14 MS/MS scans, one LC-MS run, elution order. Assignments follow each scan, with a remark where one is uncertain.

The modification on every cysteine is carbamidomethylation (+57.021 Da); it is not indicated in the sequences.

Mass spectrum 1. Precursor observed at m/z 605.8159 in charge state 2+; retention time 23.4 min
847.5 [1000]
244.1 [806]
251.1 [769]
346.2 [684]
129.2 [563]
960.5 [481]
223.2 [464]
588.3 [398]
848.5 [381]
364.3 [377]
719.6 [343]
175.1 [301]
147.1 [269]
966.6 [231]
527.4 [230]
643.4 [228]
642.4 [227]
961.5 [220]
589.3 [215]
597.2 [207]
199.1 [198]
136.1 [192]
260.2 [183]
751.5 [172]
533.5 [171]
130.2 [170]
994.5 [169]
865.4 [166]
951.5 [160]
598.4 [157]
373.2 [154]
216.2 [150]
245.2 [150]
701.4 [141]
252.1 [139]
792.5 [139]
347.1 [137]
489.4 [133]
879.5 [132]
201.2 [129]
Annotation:
y1 +K: 147.1
y2 +L: 260.2
y7: 847.5
y8 +I: 960.5
b2 +HL: 251.1
b3 +I: 364.3
b8: 951.5
y1-H2O: 129.2
b3-H2O: 346.2
a2: 223.2
y7 13C: 848.5
y8 13C: 961.5
Proposed sequence: HLIPSCQDLK
Assignment confidence: 80%
Close rivals: another sequence or form (confidence 20%)

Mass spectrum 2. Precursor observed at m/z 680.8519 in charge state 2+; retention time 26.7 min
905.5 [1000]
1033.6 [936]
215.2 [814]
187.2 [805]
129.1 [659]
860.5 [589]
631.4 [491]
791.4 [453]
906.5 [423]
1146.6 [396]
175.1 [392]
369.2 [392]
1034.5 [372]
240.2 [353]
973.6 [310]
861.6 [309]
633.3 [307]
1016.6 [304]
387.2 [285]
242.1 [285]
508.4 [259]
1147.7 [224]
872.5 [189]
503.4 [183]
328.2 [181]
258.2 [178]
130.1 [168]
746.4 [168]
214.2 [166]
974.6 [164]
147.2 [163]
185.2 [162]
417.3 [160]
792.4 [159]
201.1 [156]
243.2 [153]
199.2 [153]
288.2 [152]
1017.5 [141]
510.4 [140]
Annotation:
y1 +R: 175.1
y2 +I: 288.2
y4 +NT: 503.4
y6 +GA: 631.4
y7 +C: 791.4
y8 +N: 905.5
y9 +Q: 1033.6
y10 +I: 1146.6
b2 +TL: 215.2
b3 +I: 328.2
y7-H2O^2: 387.2
y9-NH3: 1016.6
y9-H2O^2: 508.4
a2: 187.2
y7 13C: 792.4
y8 13C: 906.5
y9-NH3 13C: 1017.5
y9 13C: 1034.5
y10 13C: 1147.7
Proposed sequence: TLIQNCGANTIR
Assignment confidence: 98%
Modified residues: only the fixed ones
Species: Exaiptasia diaphana
Residues the ladder does not order: T1-L2, G7-A8, N9-T10

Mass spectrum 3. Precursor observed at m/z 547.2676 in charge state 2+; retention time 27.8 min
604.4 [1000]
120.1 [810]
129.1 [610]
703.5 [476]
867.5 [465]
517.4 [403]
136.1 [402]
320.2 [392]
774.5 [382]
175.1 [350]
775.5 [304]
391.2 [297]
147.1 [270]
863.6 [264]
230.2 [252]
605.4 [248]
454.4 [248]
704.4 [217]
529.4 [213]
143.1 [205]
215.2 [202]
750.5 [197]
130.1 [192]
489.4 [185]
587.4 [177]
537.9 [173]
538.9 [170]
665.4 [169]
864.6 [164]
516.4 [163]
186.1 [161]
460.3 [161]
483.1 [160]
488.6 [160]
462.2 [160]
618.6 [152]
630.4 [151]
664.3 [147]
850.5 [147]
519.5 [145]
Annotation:
y1 +R: 175.1
y4 +PST: 460.3
y5 +G: 517.4
y6 +S: 604.4
y7 +V: 703.5
y8 +A: 774.5
b3 +DGF: 320.2
b4 +A: 391.2
Imm-F: 120.1
y6 13C: 605.4
y7 13C: 704.4
Proposed sequence: DGFAVSGPSTR
Assignment confidence: 95%
Modified residues: none
Residues the ladder does not order: D1-F3, P8-T10

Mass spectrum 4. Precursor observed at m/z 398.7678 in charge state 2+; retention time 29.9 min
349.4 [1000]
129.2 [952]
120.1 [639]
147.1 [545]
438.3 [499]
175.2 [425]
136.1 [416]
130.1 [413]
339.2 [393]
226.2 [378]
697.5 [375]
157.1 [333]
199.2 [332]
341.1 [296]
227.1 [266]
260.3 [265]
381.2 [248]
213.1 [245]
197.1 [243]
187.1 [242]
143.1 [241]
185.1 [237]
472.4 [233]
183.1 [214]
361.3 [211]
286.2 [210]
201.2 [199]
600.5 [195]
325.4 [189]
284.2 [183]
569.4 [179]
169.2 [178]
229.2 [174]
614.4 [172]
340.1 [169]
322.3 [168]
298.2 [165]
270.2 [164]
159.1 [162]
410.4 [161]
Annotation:
y1 +K: 147.1
y2 +I: 260.3
y4 +LV: 472.4
y5 +Q: 600.5
y6 +P: 697.5
y6^2: 349.4
b2 +VP: 197.1
b3 +Q: 325.4
b4 +L: 438.3
y1-H2O: 129.2
a2: 169.2
Proposed sequence: VPQLVIK
Assignment confidence: 90%
Modified residues: none
Species: Exaiptasia diaphana
Residues the ladder does not order: none

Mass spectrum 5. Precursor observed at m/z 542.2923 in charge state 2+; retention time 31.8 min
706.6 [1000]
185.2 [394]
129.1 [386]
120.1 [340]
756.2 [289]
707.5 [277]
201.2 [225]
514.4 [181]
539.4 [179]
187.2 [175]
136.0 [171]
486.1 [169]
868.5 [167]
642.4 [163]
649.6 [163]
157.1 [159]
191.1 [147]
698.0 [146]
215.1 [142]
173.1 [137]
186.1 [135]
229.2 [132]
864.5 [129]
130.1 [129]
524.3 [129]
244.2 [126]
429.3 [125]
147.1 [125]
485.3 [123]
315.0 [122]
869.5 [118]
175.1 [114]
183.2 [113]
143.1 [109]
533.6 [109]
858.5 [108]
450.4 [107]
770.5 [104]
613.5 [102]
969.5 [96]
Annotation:
y1 +K: 147.1
y9: 969.5
y9^2: 485.3
b3 +NAE: 315.0
b4 +N: 429.3
y1-H2O: 129.1
y2-NH3: 229.2
y5-NH3: 539.4
p-H2O^2: 533.6
Proposed sequence: NAENVVPNVK
Assignment confidence: 45%
Close rivals: (ac)-ADKASSPLPR (confidence 5%); another sequence or form (confidence 50%)

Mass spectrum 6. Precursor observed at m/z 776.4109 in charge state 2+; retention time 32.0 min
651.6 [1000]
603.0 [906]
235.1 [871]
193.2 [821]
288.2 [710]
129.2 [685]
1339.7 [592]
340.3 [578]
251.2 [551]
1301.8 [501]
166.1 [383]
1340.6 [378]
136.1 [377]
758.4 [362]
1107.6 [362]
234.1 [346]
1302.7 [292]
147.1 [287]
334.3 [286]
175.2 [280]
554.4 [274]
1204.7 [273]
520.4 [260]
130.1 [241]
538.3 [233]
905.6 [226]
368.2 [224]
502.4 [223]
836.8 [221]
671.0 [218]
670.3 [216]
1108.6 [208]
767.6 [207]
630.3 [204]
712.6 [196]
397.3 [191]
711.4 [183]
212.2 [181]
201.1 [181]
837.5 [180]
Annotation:
y1 +K: 147.1
y2 +S: 234.1
y3 +Y: 397.3
y10: 1107.6
y10^2: 554.4
y11 +P: 1204.7
y11^2: 603.0
y12 +P: 1301.8
y12^2: 651.6
b2 +IH: 251.2
b6: 670.3
y1-H2O: 129.2
p-H2O^2: 767.6
Imm-Y: 136.1
y10 13C: 1108.6
y12 13C: 1302.7
Proposed sequence: IHPPPQGSIIDYSK
Assignment confidence: 98%
Modified residues: none
Species: Exaiptasia diaphana
Residues the ladder does not order: I1-H2, P5-Q6, G7-D11

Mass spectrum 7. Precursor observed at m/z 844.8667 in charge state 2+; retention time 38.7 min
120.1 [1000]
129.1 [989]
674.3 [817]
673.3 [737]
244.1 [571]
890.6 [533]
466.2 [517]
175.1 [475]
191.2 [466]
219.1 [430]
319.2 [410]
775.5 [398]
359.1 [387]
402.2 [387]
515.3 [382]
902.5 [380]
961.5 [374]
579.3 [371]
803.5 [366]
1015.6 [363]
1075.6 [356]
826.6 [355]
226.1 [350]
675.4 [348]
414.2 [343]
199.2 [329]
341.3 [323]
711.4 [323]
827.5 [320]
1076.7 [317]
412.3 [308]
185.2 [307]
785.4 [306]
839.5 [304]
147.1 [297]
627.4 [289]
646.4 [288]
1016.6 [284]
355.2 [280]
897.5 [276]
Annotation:
y1 +R: 175.1
y3 +GS: 319.2
y4 +M(ox): 466.2
y5 +I: 579.3
y7 +M(ox)I: 839.5
b2 +FA: 219.1
b6-H2O: 646.4
a2: 191.2
Proposed sequence: FASDENADM(ox)IIM(ox)GSR
Assignment confidence: 85%
Close rivals: another sequence or form (confidence 15%)
Modified residues: oxidation on M9 and oxidation on M12
Species: Exaiptasia diaphana
Residues the ladder does not order: F1-A2, S3-D8, M9-I10, G13-S14

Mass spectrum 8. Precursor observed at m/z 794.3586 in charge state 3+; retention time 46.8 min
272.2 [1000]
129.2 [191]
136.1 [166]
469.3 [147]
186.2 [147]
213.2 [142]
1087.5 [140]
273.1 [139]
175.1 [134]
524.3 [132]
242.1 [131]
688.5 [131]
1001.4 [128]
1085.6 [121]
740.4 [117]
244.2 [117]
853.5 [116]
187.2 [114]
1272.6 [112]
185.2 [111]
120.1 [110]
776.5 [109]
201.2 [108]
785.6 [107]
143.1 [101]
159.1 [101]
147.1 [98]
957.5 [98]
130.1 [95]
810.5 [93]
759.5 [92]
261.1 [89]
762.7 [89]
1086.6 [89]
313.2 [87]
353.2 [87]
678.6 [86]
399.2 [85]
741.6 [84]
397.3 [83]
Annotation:
y1 +R: 175.1
y2 +P: 272.2
y4 +HD: 524.3
y6 +TD: 740.4
y7 +I: 853.5
y9 +SF: 1087.5
y11 +NA: 1272.6
b5^2: 244.2
b2-H2O: 213.2
b4-NH3: 399.2
b5-H2O: 469.3
Imm-F: 120.1
Imm-Y: 136.1
Proposed sequence: ETANATGSDYVNASFITDHDPR
Assignment confidence: 90%
Modified residues: none
Species: Exaiptasia diaphana
Residues the ladder does not order: E1-A5, T6-V11, N12-A13, S14-F15, T17-D18, H19-D20

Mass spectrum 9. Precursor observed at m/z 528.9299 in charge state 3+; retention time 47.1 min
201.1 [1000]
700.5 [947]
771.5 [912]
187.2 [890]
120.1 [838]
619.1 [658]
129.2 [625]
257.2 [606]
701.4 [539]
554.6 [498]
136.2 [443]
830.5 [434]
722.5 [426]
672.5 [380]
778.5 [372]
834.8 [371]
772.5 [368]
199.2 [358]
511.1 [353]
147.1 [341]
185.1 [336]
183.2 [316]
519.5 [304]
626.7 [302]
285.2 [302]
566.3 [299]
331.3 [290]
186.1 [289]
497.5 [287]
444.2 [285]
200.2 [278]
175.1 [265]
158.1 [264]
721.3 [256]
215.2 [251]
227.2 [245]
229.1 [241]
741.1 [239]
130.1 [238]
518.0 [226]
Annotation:
y1 +R: 175.1
y2 +R: 331.3
y5 +EFN: 721.3
y8^2 +VIS: 511.1
y9^2 +S: 554.6
y10^2 +E: 619.1
y11^2 +Y: 700.5
b9^2: 497.5
a2 or y1-NH3: 158.1
Imm-F: 120.1
Imm-Y: 136.2
Proposed sequence: NAYESVISEFNRR
Assignment confidence: 98%
Modified residues: none
Species: Exaiptasia diaphana
Residues the ladder does not order: N1-A2, V6-S8, F10-N11

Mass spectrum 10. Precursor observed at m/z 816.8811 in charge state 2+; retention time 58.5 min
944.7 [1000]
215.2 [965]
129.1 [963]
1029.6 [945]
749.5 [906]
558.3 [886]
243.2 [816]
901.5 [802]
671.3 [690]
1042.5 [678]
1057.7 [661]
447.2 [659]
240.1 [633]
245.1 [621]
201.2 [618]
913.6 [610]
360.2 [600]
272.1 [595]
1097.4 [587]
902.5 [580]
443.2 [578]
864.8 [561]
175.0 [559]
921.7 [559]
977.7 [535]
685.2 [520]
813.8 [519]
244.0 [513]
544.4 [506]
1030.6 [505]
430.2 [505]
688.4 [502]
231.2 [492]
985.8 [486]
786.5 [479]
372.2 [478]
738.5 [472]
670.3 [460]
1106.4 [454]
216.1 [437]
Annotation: nothing assigned
Proposed sequence: unknown

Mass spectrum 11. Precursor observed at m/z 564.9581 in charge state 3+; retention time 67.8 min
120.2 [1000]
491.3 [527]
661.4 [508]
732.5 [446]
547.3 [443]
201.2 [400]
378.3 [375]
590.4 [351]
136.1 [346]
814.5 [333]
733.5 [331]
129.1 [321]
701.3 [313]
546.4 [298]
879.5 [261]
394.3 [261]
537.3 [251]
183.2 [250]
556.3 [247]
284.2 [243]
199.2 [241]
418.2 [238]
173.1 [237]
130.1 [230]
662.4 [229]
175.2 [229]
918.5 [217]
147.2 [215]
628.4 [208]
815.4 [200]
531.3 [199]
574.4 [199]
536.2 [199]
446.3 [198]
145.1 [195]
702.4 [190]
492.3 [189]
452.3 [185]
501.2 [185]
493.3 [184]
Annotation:
y1 +K: 147.2
y4 +GSS: 378.3
y5 +I: 491.3
y6 +V: 590.4
y7 +A: 661.4
y8 +A: 732.5
y9 +F: 879.5
b2 +VT: 201.2
b4 +GC: 418.2
b7 +PAD: 701.3
b8 +I: 814.5
y1-H2O: 129.1
b2-H2O: 183.2
a2: 173.1
Imm-F: 120.2
y5 13C: 492.3
y7 13C: 662.4
b8 13C: 815.4
Proposed sequence: VTGCPADIFAAVIGSSK
Assignment confidence: 99%
Modified residues: only the fixed ones
Residues the ladder does not order: V1-T2, G3-C4, P5-D7, G14-S16

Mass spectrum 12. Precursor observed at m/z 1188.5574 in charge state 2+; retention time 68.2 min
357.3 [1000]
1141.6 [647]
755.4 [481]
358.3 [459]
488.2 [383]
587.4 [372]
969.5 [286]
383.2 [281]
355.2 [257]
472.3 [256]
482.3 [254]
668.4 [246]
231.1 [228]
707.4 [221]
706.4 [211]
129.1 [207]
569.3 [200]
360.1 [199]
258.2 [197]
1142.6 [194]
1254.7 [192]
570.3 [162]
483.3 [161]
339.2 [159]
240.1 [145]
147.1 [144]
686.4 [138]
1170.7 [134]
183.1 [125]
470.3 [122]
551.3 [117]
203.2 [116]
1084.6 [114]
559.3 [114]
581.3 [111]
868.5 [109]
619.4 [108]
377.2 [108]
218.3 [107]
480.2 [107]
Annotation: nothing assigned
Proposed sequence: not identified

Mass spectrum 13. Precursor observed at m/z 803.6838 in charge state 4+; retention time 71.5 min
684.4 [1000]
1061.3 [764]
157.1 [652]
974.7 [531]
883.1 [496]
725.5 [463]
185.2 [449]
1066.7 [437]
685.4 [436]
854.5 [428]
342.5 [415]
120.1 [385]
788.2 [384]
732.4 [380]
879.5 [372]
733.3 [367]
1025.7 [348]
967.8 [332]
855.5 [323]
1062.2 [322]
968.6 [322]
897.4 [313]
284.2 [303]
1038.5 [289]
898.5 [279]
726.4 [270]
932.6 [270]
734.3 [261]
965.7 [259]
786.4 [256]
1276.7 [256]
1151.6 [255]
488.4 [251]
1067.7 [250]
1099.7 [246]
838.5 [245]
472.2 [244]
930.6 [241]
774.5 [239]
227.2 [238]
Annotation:
y4: 488.4
y6 +PV: 684.4
y8 +GL: 854.5
y9 +L: 967.8
y11 +AL: 1151.6
y17^2: 932.6
b7: 897.4
b17^2: 974.7
b19^2 +IA: 1066.7
y1-H2O: 157.1
b7-H2O: 879.5
b14-H2O^2: 786.4
b17-H2O^2: 965.7
y6 13C: 685.4
Proposed sequence: EHEIDCIPAVLALKQDDIALLGLPVGQQR
Assignment confidence: 90%
Modified residues: only the fixed ones
Species: Exaiptasia diaphana
Residues the ladder does not order: E1-I7, P8-A12, L13-D17, G22-L23, P24-V25, G26-R29

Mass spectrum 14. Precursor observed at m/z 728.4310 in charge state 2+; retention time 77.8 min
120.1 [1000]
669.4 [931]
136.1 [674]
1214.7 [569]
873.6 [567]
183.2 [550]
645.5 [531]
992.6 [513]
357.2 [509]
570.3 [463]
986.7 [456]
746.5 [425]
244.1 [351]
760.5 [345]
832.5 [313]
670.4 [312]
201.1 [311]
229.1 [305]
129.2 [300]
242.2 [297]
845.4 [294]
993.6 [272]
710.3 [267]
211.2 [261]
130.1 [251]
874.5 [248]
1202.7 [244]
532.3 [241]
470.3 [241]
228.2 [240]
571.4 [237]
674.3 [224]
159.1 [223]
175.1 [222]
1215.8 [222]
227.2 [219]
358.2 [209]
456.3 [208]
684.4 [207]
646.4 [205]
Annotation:
y1 +R: 175.1
y4 +PFI: 532.3
y5 +L: 645.5
y6 +D: 760.5
y7 +L: 873.6
y8 +I: 986.7
y10 +DL: 1214.7
b2 +IQ: 242.2
b3 +D: 357.2
b4 +L: 470.3
Imm-F: 120.1
y5 13C: 646.4
y7 13C: 874.5
y10 13C: 1215.8
Proposed sequence: IQDLILDLPFIR
Assignment confidence: 99%
Modified residues: none
Species: Exaiptasia diaphana
Residues the ladder does not order: I1-Q2, P9-I11

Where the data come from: Organism(s): Exaiptasia diaphana. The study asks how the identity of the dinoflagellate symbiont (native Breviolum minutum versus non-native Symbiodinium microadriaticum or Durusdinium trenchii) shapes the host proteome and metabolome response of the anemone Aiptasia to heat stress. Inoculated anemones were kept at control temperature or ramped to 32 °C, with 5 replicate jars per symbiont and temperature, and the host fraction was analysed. Sample details: material: host tissue fraction (symbionts removed). Enzymatic digestion was performed using trypsin. These are HCD spectra acquired on Orbitrap Fusion Lumos. Low-resolution MS/MS; allow 0.5 m/z on fragment masses.